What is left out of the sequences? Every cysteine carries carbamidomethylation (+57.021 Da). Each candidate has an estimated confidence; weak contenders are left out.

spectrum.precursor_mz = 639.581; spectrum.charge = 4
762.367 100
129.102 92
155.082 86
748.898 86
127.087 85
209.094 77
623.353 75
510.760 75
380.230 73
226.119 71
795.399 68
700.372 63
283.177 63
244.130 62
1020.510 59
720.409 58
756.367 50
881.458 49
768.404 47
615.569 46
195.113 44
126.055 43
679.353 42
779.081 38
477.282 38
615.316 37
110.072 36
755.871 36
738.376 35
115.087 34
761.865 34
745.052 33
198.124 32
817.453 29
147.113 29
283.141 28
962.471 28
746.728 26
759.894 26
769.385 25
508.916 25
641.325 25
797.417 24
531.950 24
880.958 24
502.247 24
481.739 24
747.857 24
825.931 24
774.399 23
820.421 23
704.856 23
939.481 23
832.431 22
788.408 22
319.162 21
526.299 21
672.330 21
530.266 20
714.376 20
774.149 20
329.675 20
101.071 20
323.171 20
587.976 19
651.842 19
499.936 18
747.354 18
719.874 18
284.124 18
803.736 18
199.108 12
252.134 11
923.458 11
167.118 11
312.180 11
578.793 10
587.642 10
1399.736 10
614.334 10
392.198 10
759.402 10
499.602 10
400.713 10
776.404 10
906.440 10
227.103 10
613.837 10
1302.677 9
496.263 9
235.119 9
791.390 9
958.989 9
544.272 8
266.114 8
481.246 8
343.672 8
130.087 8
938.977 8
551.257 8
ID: PPQGGNKPQ[Deamidated]GPPPPGKPQGPPPQGDK - 99%
Modifications: deamidation on Q9
Order not fixed by the main ion series: G4-N6, P14-K16, P22-Q23, G24-D25
Assigned peaks:
101.071: immonium Q
129.102: y1-H2O+
130.087: y1-NH3+
147.113: y1+
167.118: a2+
195.113: b2+
244.130: y2-H2O+
252.134: GPP internal
283.141: PQG internal
283.177: PGK internal
284.124: PQ[Deamidated]G internal
319.162: y3+
323.171: b3+
380.230: PPGK internal
477.282: PPPGK internal
481.739: b10++
499.602: y15+++
502.247: y10-NH3++
510.760: y10++
530.266: b11++
531.950: y16+++
544.272: y5+
551.257: b6+
578.793: b12++
587.642: b18+++
587.976: b18+++ 13C
615.316: y25++++
615.569: y25++++ 13C
641.325: y6+
651.842: y13++
679.353: b7+
700.372: y14++
738.376: y7+
745.052: y23+++
748.898: y15++
759.402: b16-H2O++
759.894: b16-NH3++
768.404: b16++
776.404: b8+
795.399: y8+
797.417: y16++
803.736: b25+++
825.931: y17++
880.958: b18++
881.458: y18-H2O++
906.440: y9-NH3+
923.458: y9+
938.977: y19++
962.471: b10+
1020.510: y10+
1302.677: y13+
1399.736: y14+

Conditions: Species: Homo sapiens. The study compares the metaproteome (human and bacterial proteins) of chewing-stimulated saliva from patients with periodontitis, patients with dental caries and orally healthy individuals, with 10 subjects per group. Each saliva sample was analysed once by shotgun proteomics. Fragmented by HCD.